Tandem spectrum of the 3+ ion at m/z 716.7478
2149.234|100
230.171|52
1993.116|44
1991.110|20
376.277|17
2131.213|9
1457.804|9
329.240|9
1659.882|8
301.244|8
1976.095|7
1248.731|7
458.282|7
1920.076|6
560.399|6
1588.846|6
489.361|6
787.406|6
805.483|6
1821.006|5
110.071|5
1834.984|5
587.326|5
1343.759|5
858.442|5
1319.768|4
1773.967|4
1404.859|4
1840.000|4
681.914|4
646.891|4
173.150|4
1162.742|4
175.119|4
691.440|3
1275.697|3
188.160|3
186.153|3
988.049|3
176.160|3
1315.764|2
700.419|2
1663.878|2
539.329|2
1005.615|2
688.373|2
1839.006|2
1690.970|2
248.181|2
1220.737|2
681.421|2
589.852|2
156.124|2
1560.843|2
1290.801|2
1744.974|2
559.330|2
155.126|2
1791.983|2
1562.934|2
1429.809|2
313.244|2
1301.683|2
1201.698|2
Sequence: [+229.1629]-VEEEAAQK[+229.1629]NMALK[+229.1629] (almost certain, 99%)
PTMs: a TMT 6/10/11-plex tag on the N-terminus, a TMT 6/10/11-plex tag on K8 and a TMT 6/10/11-plex tag on K13
Calculated monoisotopic mass: 2147.2229 Da
Matched intensity: 38%
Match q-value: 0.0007
Protein match: Myosin-9 (MYH9, P35579)
Position in protein: 1092-1104
Fragment ions:
| m/z | ion |
|---|---|
| 230.171 | intact tag |
| 376.277 | y1 |
| 1457.804 | b9 |
| 329.240 | b1 |
| 1659.882 | b11 |
| 301.244 | a1 |
| 458.282 | b2 |
| 560.399 | y3 |
| 1588.846 | b10 |
| 489.361 | y2 |
| 787.406 | b5 |
| 805.483 | y5 |
| 587.326 | b3 |
| 1343.759 | b8 |
| 858.442 | b6 |
| 1162.742 | y6 |
| 691.440 | y4 |
| 1315.764 | a8 |
| 1690.970 | y11 |
| 681.421 | y8^2 |
| 1560.843 | a10 |
| 1290.801 | y7 |
| 559.330 | a3 |
| 1429.809 | a9 |

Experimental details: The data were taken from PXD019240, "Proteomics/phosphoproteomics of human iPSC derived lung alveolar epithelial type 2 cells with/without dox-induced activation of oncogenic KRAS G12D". The sample derives from Homo sapiens. Experimental condition: strain: iPSC line with NKX2-1 GFP and SFTPC tdTomato reporters; material: iPSC-derived alveolar epithelial type 2 cells; genotype: doxycycline-inducible KRAS G12D in AAVS1; extract: whole proteome; tmt mix: doxycycline vs vehicle. The protease used was trypsin. Instrument = Q Exactive HF-X. These are deconvoluted peaks, so an ion of higher charge, the precursor included, can appear at its 1+ m/z.